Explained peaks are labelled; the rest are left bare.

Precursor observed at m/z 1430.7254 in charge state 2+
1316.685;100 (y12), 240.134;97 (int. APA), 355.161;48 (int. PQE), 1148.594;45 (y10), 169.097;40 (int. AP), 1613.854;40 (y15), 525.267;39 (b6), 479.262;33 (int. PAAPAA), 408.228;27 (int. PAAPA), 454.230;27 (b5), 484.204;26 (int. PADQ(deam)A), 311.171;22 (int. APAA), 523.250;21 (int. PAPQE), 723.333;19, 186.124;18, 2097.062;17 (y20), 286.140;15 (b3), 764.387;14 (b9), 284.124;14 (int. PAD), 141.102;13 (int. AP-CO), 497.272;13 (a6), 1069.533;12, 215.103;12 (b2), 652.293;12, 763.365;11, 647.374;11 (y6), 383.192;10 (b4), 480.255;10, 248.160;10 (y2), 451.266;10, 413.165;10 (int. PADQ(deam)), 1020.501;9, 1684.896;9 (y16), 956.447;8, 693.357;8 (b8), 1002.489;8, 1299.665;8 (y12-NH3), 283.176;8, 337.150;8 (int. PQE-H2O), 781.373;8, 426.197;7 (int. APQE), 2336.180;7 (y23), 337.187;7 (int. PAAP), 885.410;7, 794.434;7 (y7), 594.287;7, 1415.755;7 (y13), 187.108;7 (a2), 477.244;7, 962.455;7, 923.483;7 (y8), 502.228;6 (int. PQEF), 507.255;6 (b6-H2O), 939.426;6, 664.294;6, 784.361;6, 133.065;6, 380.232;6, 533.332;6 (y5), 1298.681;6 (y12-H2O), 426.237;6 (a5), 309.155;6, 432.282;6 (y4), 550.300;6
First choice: DVAPAAPAAPADQ(deam)APTVPAPQEFNTAITK (probable, 95%)
Error: +2.5 ppm | Intensity explained: 80% | Precursor neutral mass: 2859.436 Da

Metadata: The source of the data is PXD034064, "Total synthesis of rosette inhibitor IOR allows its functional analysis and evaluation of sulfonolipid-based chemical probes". Proteins were proteolysed with trypsin.